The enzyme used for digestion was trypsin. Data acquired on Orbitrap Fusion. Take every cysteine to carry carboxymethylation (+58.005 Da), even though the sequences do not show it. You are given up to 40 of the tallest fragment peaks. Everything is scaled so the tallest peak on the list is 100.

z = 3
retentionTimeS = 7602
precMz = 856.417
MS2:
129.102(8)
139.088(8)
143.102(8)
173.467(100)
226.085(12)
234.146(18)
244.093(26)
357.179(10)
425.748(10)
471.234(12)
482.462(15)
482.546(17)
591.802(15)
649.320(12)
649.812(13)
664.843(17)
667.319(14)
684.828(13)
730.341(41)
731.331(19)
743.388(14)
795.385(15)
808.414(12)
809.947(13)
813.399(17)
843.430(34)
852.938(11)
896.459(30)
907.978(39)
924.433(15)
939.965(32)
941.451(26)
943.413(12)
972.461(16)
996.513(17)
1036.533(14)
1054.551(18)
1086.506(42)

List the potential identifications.
EFASHLQQLQDALNELTEEHSK
Chance of being right: 99%

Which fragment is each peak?
- 1086.506: y9+
- 730.341: y6+
- 843.430: y7+
- 244.093: QD internal
- 941.451: b8+
- 1054.551: b9+
- 234.146: y2+
- 813.399: b7+
- 972.461: y8+
- 795.385: b7-H2O+
- 591.802: b10++
- 924.433: b8-NH3+
- 1036.533: b9-H2O+
- 667.319: b6-H2O+
- 684.828: b12++
- 649.320: b11++
- 471.234: b8++
- 357.179: LQD internal
- 129.102: y1-H2O+

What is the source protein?
Nuclear mitotic apparatus protein 1 (NUMA1, Q14980), residues 329 to 350.

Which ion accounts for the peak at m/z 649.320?
m/z: 649.320 | Ion: b11++ | Description: the first 11 residues (EFASHLQQLQD), charge 2+